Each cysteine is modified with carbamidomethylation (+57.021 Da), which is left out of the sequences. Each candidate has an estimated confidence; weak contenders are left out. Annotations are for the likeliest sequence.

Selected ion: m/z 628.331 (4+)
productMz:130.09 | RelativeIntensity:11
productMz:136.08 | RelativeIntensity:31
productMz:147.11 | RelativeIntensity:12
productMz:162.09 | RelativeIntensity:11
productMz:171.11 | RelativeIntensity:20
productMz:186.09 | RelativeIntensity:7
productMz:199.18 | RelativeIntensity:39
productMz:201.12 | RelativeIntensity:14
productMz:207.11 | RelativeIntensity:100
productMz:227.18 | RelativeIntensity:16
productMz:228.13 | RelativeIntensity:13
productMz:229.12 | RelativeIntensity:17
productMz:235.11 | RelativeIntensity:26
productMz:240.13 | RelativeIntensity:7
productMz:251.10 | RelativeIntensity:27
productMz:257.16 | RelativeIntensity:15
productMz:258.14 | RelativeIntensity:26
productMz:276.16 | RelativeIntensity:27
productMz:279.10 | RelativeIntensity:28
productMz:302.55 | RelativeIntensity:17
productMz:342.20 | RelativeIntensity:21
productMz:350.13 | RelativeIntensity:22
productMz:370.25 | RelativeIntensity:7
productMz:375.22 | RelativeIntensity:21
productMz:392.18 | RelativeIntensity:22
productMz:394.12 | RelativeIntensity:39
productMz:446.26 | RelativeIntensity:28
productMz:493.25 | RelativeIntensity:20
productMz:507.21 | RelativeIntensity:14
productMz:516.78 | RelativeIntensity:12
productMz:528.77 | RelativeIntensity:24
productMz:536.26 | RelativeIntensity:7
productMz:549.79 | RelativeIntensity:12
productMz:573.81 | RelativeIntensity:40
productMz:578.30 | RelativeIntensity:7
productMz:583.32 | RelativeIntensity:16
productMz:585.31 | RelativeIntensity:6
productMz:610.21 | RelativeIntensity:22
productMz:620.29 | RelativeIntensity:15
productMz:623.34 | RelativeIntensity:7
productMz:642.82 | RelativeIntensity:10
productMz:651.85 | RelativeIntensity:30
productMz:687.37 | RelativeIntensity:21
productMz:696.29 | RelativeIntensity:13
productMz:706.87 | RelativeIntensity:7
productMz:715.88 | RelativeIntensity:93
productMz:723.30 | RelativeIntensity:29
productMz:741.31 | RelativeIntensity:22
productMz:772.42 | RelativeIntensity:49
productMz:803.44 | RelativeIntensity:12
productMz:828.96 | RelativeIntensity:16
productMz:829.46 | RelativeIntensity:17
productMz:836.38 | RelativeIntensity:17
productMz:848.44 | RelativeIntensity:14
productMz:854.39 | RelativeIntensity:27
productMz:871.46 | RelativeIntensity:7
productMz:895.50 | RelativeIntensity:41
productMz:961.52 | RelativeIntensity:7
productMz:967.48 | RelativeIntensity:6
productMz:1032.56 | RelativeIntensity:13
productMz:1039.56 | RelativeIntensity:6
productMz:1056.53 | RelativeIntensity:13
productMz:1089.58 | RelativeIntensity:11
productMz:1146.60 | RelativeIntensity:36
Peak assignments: a2 at 207.11, y16^2+ at 715.88, y17^2+ at 772.42, y9 at 895.50, y12^2+ at 573.81, internal-DYD at 394.12, internal-LL-CO at 199.18, y12 at 1146.60, imm(Y) at 136.08, y14^2+ at 651.85, b6-H2O at 723.30, y4 at 446.26, internal-DY at 279.10, y2 at 276.16, b7 at 854.39, internal-DY-CO at 251.10, b2 at 235.11, y2-H2O at 258.14, internal-YDL at 392.18, b3 at 350.13, b5-H2O at 610.21, b6 at 741.31, internal-DLL at 342.20, y15^2+ at 687.37, y3 at 375.22, internal-IG at 171.11, y18^2+ isotope at 829.46, internal-DL at 229.12, b7-H2O at 836.38, y5 at 583.32, internal-LL at 227.18, y18^2+ at 828.96, internal-DYDL at 507.21, internal-DL-CO at 201.12, y10 at 1032.56, internal-AGV at 228.13, y1 at 147.11, y10^2+ at 516.78, y11 at 1089.58, y1-NH3 at 130.09, y16-H2O^2+ at 706.87, internal-GAG at 186.09, y13^2+ at 623.34, b8 at 967.48
Putative peptide: SFDYDLLIIGAGVGGHGAALHAVEK
Confidence in the match: firm, 99%
Lower-ranked matches: none
Modifications: none | Formula: C114H176N30O34 | Calculated mass: 2509.2965 Da | Explained intensity: 83% | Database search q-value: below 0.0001 | Order not shown by the fragments: S1-F2, Y4-L6, G17-L20

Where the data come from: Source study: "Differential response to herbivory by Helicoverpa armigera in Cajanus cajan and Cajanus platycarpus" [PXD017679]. The analysed material came from Cajanus cajan. The proteins underwent trypsin digestion. The instrument was Q Exactive HF.